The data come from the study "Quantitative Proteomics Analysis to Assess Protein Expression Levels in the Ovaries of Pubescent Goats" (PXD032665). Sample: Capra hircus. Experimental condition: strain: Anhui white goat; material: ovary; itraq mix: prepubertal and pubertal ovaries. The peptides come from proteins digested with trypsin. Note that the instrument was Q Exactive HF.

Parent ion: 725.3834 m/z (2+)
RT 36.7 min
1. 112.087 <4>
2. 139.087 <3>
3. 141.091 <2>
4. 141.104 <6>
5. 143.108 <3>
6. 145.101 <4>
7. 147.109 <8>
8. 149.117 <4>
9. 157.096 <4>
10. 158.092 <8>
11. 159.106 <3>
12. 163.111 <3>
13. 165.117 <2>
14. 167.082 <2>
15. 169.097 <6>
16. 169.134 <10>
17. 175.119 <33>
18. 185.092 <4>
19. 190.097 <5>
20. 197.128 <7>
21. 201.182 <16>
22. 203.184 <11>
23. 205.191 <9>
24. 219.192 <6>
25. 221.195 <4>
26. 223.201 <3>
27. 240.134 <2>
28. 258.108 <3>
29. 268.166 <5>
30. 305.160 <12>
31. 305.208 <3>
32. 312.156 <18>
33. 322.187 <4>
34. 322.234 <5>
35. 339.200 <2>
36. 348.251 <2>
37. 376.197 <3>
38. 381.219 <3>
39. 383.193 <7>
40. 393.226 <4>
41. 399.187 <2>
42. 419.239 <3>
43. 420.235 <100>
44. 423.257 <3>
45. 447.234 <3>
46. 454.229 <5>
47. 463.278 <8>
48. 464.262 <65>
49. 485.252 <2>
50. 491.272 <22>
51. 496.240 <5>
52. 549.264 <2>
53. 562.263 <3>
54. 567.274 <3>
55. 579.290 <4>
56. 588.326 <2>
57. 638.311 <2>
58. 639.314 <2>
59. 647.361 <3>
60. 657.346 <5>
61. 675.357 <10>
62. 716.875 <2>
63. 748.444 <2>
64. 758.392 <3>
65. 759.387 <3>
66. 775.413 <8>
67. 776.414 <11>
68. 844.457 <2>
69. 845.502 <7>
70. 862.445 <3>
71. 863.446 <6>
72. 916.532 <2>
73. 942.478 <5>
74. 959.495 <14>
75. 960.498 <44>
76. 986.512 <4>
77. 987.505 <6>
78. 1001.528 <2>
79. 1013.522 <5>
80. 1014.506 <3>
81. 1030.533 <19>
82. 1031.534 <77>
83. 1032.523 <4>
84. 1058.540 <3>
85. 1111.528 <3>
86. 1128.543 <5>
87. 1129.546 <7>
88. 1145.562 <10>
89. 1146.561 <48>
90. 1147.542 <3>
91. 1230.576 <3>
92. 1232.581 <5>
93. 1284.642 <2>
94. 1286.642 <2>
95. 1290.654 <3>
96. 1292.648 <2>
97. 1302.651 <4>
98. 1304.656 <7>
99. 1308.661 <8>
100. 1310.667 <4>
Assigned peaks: {"112.087": "immonium R-NH3", "157.096": "int PS-CO", "158.092": "y1-NH3", "167.082": "int PS-H2O", "169.097": "int AP", "169.134": "int PV-CO", "175.119": "y1", "185.092": "int PS", "197.128": "int PV", "258.108": "int DAA", "305.160": "y2-NH3", "312.156": "int PVD", "322.187": "y2", "376.197": "y3-NH3", "383.193": "int PVDA", "393.226": "y3", "399.187": "int SPVD", "420.235": "b1", "447.234": "y4-NH3", "454.229": "int PVDAA", "463.278": "a2", "464.262": "y4", "491.272": "b2", "496.240": "int PSPVD", "562.263": "y5-NH3", "567.274": "int PSPVDA", "579.290": "y5", "588.326": "b3", "657.346": "b4-H2O", "675.357": "b4", "716.875": "parent-NH3++", "758.392": "y7-NH3", "775.413": "y7", "862.445": "y8", "942.478": "y9-NH3", "959.495": "y9", "986.512": "b7", "1013.522": "y10-NH3", "1030.533": "y10"}
Best match: (itraq8)-DAPSPVDAAFR (firm)
Formula: C57[13C]7H100N17[15N]O20 | Monoisotopic mass: 1448.7566 Da | Intensity explained: 51% | Bond coverage: 9 of 10 | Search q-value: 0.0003 | Precursor neutral mass: 1448.752 Da